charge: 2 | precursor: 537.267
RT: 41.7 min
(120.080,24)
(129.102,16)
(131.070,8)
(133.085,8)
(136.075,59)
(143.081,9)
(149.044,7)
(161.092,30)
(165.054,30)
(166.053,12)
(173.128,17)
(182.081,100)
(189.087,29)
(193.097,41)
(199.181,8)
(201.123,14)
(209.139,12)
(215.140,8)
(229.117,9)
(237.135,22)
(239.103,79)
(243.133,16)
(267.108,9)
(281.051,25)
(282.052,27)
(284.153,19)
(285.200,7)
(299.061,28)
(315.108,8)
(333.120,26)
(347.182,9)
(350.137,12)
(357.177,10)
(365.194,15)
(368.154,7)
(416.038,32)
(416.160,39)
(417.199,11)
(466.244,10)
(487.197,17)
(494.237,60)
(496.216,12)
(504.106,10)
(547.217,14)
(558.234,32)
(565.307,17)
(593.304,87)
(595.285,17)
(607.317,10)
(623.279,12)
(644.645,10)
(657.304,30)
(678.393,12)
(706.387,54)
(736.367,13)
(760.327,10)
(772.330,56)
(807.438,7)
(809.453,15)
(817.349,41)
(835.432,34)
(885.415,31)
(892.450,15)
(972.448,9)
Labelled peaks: imm Y (136.075); y1 (182.081); a2 (209.139); b2 (237.135); y2 (239.103); b3-H2O (347.182); y3-H2O (350.137); int. VQE (357.177); b3 (365.194); a4 (466.244); b4 (494.237); a5 (565.307); b5 (593.304); a6 (678.393); b6 (706.387); a7 (807.438); b7 (835.432); b8 (892.450)
Sequence: HVQEVLEGY (99%)
Mods: none; Calculated mass: 1072.5189 Da; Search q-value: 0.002; Neutral mass: 1072.519 Da; Order not fixed by the main ion series: H1-V2

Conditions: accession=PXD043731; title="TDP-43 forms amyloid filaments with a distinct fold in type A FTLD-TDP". Species of origin: Homo sapiens. Cleavage enzyme: chymotrypsin. The instrument in this experiment was Orbitrap Eclipse; ions were fragmented by HCD.